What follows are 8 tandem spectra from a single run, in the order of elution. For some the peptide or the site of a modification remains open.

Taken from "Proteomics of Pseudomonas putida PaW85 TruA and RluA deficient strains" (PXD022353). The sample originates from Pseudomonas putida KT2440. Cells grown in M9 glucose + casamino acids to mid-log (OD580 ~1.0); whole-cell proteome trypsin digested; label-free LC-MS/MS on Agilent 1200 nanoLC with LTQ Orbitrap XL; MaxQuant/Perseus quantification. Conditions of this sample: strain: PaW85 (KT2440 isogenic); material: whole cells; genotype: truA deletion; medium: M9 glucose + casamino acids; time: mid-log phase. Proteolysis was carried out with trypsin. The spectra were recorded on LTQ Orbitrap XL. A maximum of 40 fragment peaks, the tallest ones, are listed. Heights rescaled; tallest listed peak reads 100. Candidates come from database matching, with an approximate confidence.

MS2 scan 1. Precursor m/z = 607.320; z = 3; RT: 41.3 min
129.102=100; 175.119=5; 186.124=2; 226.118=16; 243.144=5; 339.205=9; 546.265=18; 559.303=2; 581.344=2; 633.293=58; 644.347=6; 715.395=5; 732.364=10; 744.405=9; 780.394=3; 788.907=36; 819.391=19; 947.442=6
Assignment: GGKPQIYKQSVSGGGAER via the M+1 peak
Conf.: 98%
Source protein: Tol-Pal system protein TolB (tolB, P0A173)
Organism: Pseudomonas putida
Precursor neutral mass: 1818.938 Da (M+1 peak)
Ions assigned:
ion	m/z
y1	175.119
y6	546.265
y7	633.293
y8	732.364
y9	819.391
y10	947.442
y15++	788.907
b3	243.144
b6	581.344
b7	744.405
y15-NH3++	780.394
b3-NH3	226.118
internal GK	186.124
internal PQI	339.205

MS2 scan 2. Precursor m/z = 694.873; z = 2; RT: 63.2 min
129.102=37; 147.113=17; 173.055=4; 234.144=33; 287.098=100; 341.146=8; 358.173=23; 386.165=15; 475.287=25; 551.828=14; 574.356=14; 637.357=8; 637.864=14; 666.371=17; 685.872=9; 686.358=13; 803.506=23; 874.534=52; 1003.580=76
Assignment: N(+0.98)GNVEATKVGALSK
Conf.: 99%
Source protein: Thioredoxin (trxA, Q88CG6)
Organism: Pseudomonas putida
Precursor neutral mass: 1387.731 Da
Ions assigned:
ion	m/z
y1	147.113
y2	234.144
y5	475.287
y6	574.356
y8	803.506
y9	874.534
y10	1003.580
y11++	551.828
y13++	637.357
b2	173.055
b3	287.098
b4	386.165
y1-H2O	129.102
a4	358.173
p-H2O++	685.872
p-NH3++	686.358

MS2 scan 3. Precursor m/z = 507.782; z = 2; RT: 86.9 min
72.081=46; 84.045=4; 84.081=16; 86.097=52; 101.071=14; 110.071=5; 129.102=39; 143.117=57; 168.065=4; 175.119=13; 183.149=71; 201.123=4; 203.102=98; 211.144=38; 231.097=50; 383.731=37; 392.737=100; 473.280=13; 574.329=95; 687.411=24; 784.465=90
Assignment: TEPLTALNR
Conf.: 99%
Source protein: Uncharacterized protein (PP_1835, Q88LU2)
Organism: Pseudomonas putida
Precursor neutral mass: 1013.549 Da
Ions assigned:
ion	m/z
y1	175.119
y4	473.280
y5	574.329
y6	687.411
y7	784.465
y7++	392.737
b2	231.097
y7-H2O++	383.731
a2	203.102
internal PL-CO	183.149
internal PL	211.144
immonium E-H2O	84.045
immonium L/I	86.097

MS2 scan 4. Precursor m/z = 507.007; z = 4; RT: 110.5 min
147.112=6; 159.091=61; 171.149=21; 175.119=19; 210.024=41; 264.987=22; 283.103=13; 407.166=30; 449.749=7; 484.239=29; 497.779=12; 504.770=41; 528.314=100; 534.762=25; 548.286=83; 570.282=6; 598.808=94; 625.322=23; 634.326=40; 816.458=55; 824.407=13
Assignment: QGNALSWATSGGSGFRGSRK via the M+1 peak
Conf.: 90%
Source protein: Small ribosomal subunit protein uS11 (rpsK, P59374)
Organism: Pseudomonas putida
Precursor neutral mass: 2023.999 Da (M+1 peak)
Ions assigned:
ion	m/z
y1	147.112
y10++	504.770
y11++	548.286
y12++	598.808
y13++	634.326
y13-H2O++	625.322
b3-NH3	283.103
immonium W	159.091

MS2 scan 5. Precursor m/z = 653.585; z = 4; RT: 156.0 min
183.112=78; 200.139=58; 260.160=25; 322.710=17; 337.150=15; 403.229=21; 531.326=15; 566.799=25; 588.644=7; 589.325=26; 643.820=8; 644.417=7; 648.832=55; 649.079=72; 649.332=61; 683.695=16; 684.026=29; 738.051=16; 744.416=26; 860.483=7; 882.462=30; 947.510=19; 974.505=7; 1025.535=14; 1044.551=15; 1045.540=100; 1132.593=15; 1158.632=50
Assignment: QVGNYGEVFEKNLGQSTDLKIDR via the M+1 peak
Conf.: 90%
Source protein: Amino-acid ABC transporter-binding protein YhdW (yhdW, Q88NB5)
Organism: Pseudomonas putida
Precursor neutral mass: 2610.311 Da (M+1 peak)
Ions assigned:
ion	m/z
y3	403.229
y4	531.326
y5	644.417
y5++	322.710
y7	860.483
y8	947.510
y10	1132.593
y10++	566.799
y13++	744.416
y15++	882.462
y15+++	588.644
y18+++	683.695
y19+++	738.051
a2	200.139
p-H2O++++	648.832
p-NH3++++	649.079
p-NH3++++ isotope	649.332
y18+++ isotope	684.026

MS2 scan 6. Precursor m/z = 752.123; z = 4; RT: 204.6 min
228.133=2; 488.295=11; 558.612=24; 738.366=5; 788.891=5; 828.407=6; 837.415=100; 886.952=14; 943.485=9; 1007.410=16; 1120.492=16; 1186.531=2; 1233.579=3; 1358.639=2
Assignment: LAGMEDGFGEILVPTEEVVEMRN(+0.98)GQKR
Conf.: 80%
Precursor neutral mass: 3004.463 Da
Ions assigned:
ion	m/z
y4	488.295
y12++	738.366
y13++	788.891
y14++	837.415
y14+++	558.612
y15++	886.952
y16++	943.485
b10	1007.410
b11	1120.492
b12	1233.579
y14-H2O++	828.407

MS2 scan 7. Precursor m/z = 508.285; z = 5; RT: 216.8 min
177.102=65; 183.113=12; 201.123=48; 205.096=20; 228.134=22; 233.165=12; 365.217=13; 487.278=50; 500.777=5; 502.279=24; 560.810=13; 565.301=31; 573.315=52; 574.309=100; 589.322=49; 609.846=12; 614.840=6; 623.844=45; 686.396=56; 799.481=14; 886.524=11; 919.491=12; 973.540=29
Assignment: EVTKHLPNVEVIGFSSLLAHFAK via the M+1 peak
Conf.: 50%
Other candidates: EVTKHLPNVEVLGFSSLLAHFAK via the M+1 peak, 50%
The I/L forms fit the peaks equally well.
Precursor neutral mass: 2536.389 Da (M+1 peak)
Ions assigned for the leading candidate:
ion	m/z
y3	365.217
y3++	183.113
y4	502.279
y5	573.315
y6	686.396
y7	799.481
y8	886.524
y9	973.540
y9++	487.278
y10++	560.810
y11++	589.322
b8	919.491
b10++	574.309
b11++	623.844
b9-H2O++	500.777
b10-H2O++	565.301
b11-H2O++	614.840
a2	201.123
internal GF-CO	177.102
internal GF	205.096

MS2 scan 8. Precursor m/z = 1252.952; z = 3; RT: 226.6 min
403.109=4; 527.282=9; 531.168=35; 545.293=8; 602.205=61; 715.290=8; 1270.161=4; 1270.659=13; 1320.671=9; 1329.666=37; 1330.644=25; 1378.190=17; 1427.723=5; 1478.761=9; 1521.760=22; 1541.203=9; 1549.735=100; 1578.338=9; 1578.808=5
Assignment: C(+57.02)MQ(-17.03)QALSTVDTPIDYLNTHGTSTPVGDVAEIKGVR
Conf.: 30%
Other candidates: C(+57.02)MQQ(-17.03)ALSTVDTPIDYLNTHGTSTPVGDVAEIKGVR, 5%
Positional isomers that this scan does not fully resolve.
Precursor neutral mass: 3755.834 Da
Ions assigned for the leading candidate:
ion	m/z
y24++	1270.161
y25++	1320.671
y26++	1378.190
y27++	1427.723
y29++	1521.760
y30++	1578.338
b3	403.109
b4	531.168
b5	602.205
b6	715.290